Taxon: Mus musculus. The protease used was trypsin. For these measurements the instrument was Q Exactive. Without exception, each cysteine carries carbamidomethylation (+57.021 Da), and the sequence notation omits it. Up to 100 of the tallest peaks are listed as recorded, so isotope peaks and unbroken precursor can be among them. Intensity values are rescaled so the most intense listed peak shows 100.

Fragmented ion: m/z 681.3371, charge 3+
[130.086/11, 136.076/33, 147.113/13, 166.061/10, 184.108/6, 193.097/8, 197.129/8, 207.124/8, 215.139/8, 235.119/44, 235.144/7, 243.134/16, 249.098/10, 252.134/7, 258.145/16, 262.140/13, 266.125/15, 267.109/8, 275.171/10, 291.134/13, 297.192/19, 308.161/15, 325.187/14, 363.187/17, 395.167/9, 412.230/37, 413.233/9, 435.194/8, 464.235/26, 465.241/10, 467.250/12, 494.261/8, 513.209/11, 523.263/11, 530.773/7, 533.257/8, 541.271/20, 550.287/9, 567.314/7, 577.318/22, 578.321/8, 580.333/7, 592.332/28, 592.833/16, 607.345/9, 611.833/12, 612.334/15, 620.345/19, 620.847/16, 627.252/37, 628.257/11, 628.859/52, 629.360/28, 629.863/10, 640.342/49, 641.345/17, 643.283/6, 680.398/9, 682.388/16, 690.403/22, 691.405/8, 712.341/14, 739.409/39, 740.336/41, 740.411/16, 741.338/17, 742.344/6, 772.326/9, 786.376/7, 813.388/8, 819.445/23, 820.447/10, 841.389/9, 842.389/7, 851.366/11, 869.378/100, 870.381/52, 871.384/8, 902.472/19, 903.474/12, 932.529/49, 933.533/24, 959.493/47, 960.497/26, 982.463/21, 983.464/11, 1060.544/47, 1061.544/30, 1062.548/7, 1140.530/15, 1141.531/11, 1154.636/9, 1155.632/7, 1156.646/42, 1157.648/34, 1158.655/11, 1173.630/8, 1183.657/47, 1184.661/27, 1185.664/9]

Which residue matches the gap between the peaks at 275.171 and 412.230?
Delta = 137.059; match: histidine (H) (residue mass 137.059).

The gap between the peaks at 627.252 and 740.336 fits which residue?
With a residue mass of 113.084, leucine or isoleucine (L/I) matches the gap of 113.084.

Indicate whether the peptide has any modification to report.
Nope.

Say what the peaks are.
y1 +K	147.113
y2 +Q	275.171
y3 +H	412.230
y4 +E	541.271
y5 +V	640.342
y6 +V	739.409
y7 +Y	902.472
y8 +G	959.493
y9 +T	1060.544
y9^2+	530.773
y10 +I	1173.630
b2 +PH	235.119
b4 +YD	513.209
b6 +GG	627.252
b7 +L	740.336
b8 +E	869.378
b8^2+	435.194
b9 +I	982.463
b11 +TG	1140.530
y1-NH3	130.086
y2-NH3	258.145
y4-H2O	523.263
b8-H2O	851.366
b10-H2O^2+	533.257
a2	207.124
a7	712.341
a8	841.389
int. IT-H2O	197.129
int. IT	215.139
int. LE	243.134
int. EH-H2O	249.098
int. HQ	266.125
int. EH	267.109
int. EHQ	395.167
Imm-Y	136.076
y3 isotope	413.233
b6 isotope	628.257
y5 isotope	641.345
y6 isotope	740.411
b7 isotope	741.338
b7 2nd isotope	742.344
a8 isotope	842.389
b8 isotope	870.381
b8 2nd isotope	871.384
y7 isotope	903.474
y8 isotope	960.497
b9 isotope	983.464
y9 isotope	1061.544
y9 2nd isotope	1062.548
b11 isotope	1141.531

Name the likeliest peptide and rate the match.
PHYDGGLEITGYVVEHQK
How sure: 99%

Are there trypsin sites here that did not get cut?
None present.